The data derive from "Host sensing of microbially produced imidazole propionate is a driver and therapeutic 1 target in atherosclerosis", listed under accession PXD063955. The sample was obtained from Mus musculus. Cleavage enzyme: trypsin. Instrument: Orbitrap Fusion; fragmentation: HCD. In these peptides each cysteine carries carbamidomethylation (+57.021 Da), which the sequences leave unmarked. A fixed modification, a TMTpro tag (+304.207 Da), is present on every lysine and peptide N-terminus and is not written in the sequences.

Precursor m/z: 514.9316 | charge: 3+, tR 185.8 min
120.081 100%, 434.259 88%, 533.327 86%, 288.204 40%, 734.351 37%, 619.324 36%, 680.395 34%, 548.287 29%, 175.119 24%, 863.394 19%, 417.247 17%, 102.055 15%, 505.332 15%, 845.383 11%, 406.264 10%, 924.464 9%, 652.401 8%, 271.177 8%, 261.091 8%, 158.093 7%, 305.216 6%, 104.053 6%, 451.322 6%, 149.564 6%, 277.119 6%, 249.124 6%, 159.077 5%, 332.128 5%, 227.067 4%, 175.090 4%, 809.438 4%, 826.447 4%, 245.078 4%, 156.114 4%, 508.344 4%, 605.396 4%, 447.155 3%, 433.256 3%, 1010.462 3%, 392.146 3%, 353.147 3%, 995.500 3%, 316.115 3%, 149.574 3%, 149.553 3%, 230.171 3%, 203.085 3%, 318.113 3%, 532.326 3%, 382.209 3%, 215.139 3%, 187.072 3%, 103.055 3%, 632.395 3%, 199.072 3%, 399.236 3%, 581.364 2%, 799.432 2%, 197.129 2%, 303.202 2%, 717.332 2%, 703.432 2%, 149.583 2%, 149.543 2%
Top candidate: EVFEDAMEIR (prob. 99%)
Explained intensity: 90%
Bond coverage: 9 of 9
From protein: Nucleolin (Ncl, P09405)
Position in protein: 413-422
Species: Mus musculus
Neutral mass: 1541.773 Da
Order taken from the database: none
Ion assignments: F immonium 120.081, b1 434.259, b2 533.327, y2 288.204, y6 734.351, y5 619.324, b3 680.395, y4 548.287, y1 175.119, y7 863.394, y3 417.247, E immonium 102.055, a2 505.332, y7-H2O 845.383, a1 406.264, b5 924.464, a3 652.401, y2-NH3 271.177, internal ME 261.091, y1-NH3 158.093, cleaved tag 305.216, M immonium 104.053, internal FE 277.119, internal FE-CO 249.124, internal DA-CO 159.077, internal AME 332.128, internal ED-H2O 227.067, internal AM-CO 175.090, b4 809.438, internal ED 245.078, internal EDAM 447.155, y8 1010.462, internal FED 392.146, b6 995.500, internal EDA 316.115, internal AM 203.085, internal DAM 318.113, internal DA 187.072, y3-H2O 399.236, y6-NH3 717.332